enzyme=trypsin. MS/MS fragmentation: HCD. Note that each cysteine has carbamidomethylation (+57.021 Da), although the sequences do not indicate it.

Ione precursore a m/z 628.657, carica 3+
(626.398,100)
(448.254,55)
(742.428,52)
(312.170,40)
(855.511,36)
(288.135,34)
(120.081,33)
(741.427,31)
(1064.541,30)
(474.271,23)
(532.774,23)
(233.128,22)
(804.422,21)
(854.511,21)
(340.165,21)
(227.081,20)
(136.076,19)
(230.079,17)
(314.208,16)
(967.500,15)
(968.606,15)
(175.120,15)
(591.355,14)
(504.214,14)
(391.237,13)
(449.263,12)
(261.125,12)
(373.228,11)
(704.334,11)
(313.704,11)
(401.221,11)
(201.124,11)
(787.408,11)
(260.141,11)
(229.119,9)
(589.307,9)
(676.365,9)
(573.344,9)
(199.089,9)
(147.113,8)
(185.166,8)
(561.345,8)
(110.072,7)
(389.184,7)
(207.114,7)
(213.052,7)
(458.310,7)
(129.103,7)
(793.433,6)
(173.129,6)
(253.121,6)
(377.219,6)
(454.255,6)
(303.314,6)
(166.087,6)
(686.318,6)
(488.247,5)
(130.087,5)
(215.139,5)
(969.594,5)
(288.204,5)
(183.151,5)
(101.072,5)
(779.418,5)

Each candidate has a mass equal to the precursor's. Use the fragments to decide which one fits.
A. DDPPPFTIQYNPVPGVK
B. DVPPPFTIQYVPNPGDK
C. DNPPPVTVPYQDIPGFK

(C)

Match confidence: very high, 99%
Assignments: 448.254 y4+, 120.081 imm F, 1064.541 y9+, 532.774 y9++, 804.422 y7+, 136.076 imm Y, 230.079 b2+, 967.500 y8+, 504.214 b5-NH3+, 704.334 b7-NH3+, 787.408 y7-NH3+, 676.365 y6+, 147.113 y1+, 561.345 y5+, 389.184 int PYQ, 213.052 b2-NH3+, 129.103 y1-H2O+, 488.247 int VPYQ, 130.087 y1-NH3+, 101.072 imm Q, 779.418 y14++